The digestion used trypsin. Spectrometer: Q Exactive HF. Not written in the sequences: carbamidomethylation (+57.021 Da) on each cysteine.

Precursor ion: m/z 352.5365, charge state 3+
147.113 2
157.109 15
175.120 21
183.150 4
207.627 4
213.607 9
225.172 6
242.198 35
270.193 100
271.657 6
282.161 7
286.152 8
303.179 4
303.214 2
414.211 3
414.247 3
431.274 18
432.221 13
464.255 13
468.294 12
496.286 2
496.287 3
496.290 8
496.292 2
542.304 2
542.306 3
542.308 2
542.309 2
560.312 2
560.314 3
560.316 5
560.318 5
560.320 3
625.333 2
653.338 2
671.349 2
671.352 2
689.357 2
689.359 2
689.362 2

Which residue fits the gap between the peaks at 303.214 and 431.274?
The difference is 128.060, which corresponds to glutamine (Q), residue mass 128.059.

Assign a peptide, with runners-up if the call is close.
- RLPEEQRK (prob. 99%)

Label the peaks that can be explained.
147.113 is y1; 175.120 is b3-H2O++; 207.627 is y3-NH3++; 242.198 is a2; 270.193 is b2; 271.657 is y4-H2O++; 303.214 is y2; 414.211 is internal EQR; 414.247 is y3-NH3; 431.274 is y3; 468.294 is a4; 496.287 is b4; 542.304 is y4-H2O; 560.314 is y4; 625.333 is b5; 671.349 is y5-H2O; 689.357 is y5

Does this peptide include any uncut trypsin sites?
2 missed, following R1 and R7.